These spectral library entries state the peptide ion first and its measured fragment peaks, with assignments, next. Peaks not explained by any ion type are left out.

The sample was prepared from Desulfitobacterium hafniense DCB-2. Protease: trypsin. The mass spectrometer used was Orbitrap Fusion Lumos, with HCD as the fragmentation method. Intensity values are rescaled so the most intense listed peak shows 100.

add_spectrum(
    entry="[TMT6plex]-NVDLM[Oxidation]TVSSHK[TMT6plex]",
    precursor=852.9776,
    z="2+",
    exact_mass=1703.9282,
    ms2={820.978: (100, "parent-CH4SO^2+"), 558.312: (48, "b3"), 230.171: (31, "whole tag"), 687.404: (22, "y4"), 344.215: (22, "b1"), 376.278: (21, "y1"), 887.522: (16, "y6"), 1198.670: (15, "y9-CH4SO"), 513.336: (14, "y2"), 786.471: (14, "y5"), 1083.644: (14, "y8-CH4SO"), 530.318: (13, "a3"), 970.555: (12, "y7-CH4SO"), 671.399: (10, "b4")}
)
Certainty: 99%

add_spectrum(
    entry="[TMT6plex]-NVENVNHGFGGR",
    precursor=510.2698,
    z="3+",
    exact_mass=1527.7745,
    ms2={110.072: (100, "imm H"), 686.372: (63, "b4"), 493.255: (62, "y5"), 572.329: (39, "b3"), 443.284: (38, "b2"), 230.172: (37, "whole tag"), 175.120: (34, "y1"), 344.215: (30, "b1"), 785.440: (24, "b5"), 630.317: (23, "y6"), 436.233: (18, "y4"), 899.484: (16, "b6"), 315.661: (14, "y6^2+"), 102.056: (13, "imm E"), 744.355: (13, "y7"), 419.207: (13, "y4-NH3"), 504.595: (12, "parent-NH3^3+"), 757.444: (11, "a5"), 316.221: (10, "a1"), 158.093: (10, "y1-NH3"), 272.137: (10, "y3-NH3")}
)
Certainty: 99%

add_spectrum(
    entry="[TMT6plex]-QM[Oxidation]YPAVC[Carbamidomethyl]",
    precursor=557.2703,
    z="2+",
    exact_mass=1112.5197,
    ms2={179.050: (100, "y1"), 505.269: (70, "b2"), 668.333: (66, "b3"), 358.232: (46, "b1"), 604.334: (35, "b3-CH4SO"), 836.424: (35, "b5"), 772.425: (35, "b5-CH4SO"), 136.077: (25, "imm Y"), 640.338: (25, "a3"), 441.270: (24, "b2-CH4SO"), 133.044: (22, "imm C(cam)"), 230.172: (21, "whole tag"), 808.429: (20, "a5"), 278.119: (19, "y2"), 169.098: (11, "internal PA"), 330.237: (10, "a1"), 701.388: (9, "b4-CH4SO"), 765.387: (9, "b4"), 141.103: (5, "internal PA-CO"), 871.495: (4, "b6-CH4SO"), 268.168: (3, "internal PAV")}
)
Certainty: 99%

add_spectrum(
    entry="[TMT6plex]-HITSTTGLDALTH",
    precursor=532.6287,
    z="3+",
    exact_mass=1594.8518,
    ms2={367.231: (100, "b1"), 156.077: (73, "y1"), 230.171: (50, "whole tag"), 257.125: (48, "y2"), 291.186: (35, "b3^2+"), 480.316: (34, "b2"), 110.072: (29, "imm H"), 581.364: (24, "b3"), 239.115: (18, "y2-H2O"), 325.697: (15, "b4-H2O^2+"), 556.275: (14, "y5"), 282.180: (14, "b3-H2O^2+"), 441.247: (12, "y4"), 370.210: (12, "y3"), 339.236: (11, "a1"), 668.397: (11, "b4"), 650.385: (10, "b4-H2O"), 300.157: (9, "internal LDA"), 827.428: (9, "y8"), 726.381: (8, "y7"), 215.140: (8, "internal IT"), 286.141: (8, "internal GLD"), 452.322: (8, "a2"), 240.661: (8, "b2^2+"), 927.514: (7, "b7"), 751.432: (7, "b5-H2O"), 334.702: (7, "b4^2+")}
)
Certainty: 99%

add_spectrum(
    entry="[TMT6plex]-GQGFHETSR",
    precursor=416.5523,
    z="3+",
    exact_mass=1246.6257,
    ms2={110.072: (100, "imm H"), 472.276: (94, "b3"), 591.351: (79, "a4"), 492.245: (70, "y4"), 120.082: (53, "imm F"), 619.346: (41, "b4"), 363.202: (39, "y3"), 629.305: (27, "y5"), 175.120: (26, "y1"), 444.281: (23, "a3"), 474.235: (20, "y4-H2O"), 315.156: (17, "y5^2+"), 387.259: (17, "a2"), 287.194: (16, "b1"), 267.111: (16, "internal HE"), 158.094: (15, "y1-NH3"), 245.126: (15, "y2-NH3"), 262.153: (9, "y2"), 230.172: (9, "whole tag"), 239.116: (8, "internal HE-CO"), 833.396: (6, "y7"), 249.100: (5, "internal HE-H2O"), 345.191: (4, "y3-H2O"), 346.175: (4, "y3-NH3"), 455.250: (4, "b3-NH3"), 378.707: (4, "b5^2+"), 285.137: (3, "internal FH"), 776.374: (3, "y6")}
)
Certainty: 99%